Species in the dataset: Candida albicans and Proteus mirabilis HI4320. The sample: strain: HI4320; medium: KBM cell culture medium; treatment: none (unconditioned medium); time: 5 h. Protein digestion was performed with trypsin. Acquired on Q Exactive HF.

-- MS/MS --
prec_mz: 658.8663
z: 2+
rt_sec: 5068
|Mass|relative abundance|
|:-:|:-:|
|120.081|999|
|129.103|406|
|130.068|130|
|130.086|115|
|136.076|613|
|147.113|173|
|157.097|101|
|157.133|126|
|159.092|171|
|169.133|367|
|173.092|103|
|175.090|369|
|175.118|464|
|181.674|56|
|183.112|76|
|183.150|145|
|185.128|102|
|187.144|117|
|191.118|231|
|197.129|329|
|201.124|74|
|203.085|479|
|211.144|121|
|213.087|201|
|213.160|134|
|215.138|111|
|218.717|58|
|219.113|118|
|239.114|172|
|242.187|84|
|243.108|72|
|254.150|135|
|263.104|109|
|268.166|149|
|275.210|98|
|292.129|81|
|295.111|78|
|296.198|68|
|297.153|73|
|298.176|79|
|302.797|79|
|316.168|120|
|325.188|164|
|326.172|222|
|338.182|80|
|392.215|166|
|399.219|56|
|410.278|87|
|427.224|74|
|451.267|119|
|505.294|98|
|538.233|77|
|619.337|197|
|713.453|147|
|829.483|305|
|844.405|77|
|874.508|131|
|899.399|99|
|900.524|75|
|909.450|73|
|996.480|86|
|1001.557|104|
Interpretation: MAITAPINLSGTK
Probability correct: 0.99
Could also be: none
Elemental formula: C57H101N15O18S; Calculated monoisotopic mass: 1315.7170 Da; Intensity explained: 27%; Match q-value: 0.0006; From protein: Conjugated bile acid hydrolase (PMI1408, B4EWN8); Species: Proteus mirabilis; Neutral mass: 1315.718 Da; Peptide ends: one end was not made by the enzyme
Peak annotations:
| m/z | ion |
|---|---|
| 147.113 | y1 |
| 392.215 | y4 |
| 505.294 | y5 |
| 619.337 | y6 |
| 829.483 | y8 |
| 900.524 | y9 |
| 1001.557 | y10 |
| 203.085 | b2 |
| 316.168 | b3 |
| 129.103 | y1-H2O |
| 130.086 | y1-NH3 |
| 175.090 | a2 |
| 325.188 | PIN internal |